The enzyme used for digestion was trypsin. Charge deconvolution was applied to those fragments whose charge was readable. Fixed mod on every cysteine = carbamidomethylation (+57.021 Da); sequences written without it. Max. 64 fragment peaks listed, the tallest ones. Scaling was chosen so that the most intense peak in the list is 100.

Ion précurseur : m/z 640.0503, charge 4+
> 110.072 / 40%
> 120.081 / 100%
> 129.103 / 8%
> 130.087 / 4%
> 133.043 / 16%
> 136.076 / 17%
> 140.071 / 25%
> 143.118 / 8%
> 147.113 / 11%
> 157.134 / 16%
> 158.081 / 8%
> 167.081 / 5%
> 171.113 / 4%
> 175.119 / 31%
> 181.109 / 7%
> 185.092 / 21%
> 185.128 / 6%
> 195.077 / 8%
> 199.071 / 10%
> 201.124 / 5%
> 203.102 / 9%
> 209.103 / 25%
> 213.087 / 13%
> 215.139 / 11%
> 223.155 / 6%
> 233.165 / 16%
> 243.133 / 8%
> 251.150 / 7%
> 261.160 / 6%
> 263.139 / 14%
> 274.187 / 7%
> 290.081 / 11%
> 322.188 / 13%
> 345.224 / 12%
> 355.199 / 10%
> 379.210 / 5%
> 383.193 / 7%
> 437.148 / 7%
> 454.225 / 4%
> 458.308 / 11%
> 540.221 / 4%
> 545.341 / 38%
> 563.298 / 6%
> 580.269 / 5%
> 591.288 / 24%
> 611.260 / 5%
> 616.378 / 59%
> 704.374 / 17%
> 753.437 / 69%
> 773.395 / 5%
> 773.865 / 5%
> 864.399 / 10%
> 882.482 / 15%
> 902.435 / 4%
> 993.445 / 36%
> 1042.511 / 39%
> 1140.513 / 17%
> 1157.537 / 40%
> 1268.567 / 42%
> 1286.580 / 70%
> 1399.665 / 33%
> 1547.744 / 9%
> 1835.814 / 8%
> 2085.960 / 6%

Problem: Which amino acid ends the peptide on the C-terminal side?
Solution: The residue is arginine (R).

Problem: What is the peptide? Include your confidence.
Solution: ETGLAHLCEFIEDCEHASLAVR, probability 0.99

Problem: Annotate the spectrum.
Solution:
ion	m/z
imm F	120.081
y11	1286.580
y7	753.437
y6	616.378
y11-H2O	1268.567
y10	1157.537
imm H	110.072
y9	1042.511
y5	545.341
b9-H2O	993.445
y12	1399.665
y1	175.119
AH internal	209.103
b6-H2O	591.288
b10-H2O	1140.513
b7-H2O	704.374
LA-CO internal	157.134
FI-CO internal	233.165
imm C(cam)	133.043
y8	882.482
LAH internal	322.188
b2-H2O	213.087
y3	345.224
CE internal	290.081
y4	458.308
IE-CO internal	215.139
b8-H2O	864.399
a2	203.102
GL-CO internal	143.118
y15	1835.814
IE internal	243.133
AH-CO internal	181.109
HL internal	251.150
b4-H2O	383.193
CEF internal	437.148
y2	274.187
LA internal	185.128
FI internal	261.160
y17	2085.960
HL-CO internal	223.155
y13++	773.865
GLAH internal	379.210
SL internal	201.124
HLCE internal	540.221
GL internal	171.113
b5-H2O	454.225

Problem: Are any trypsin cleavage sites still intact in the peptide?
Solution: No missed sites.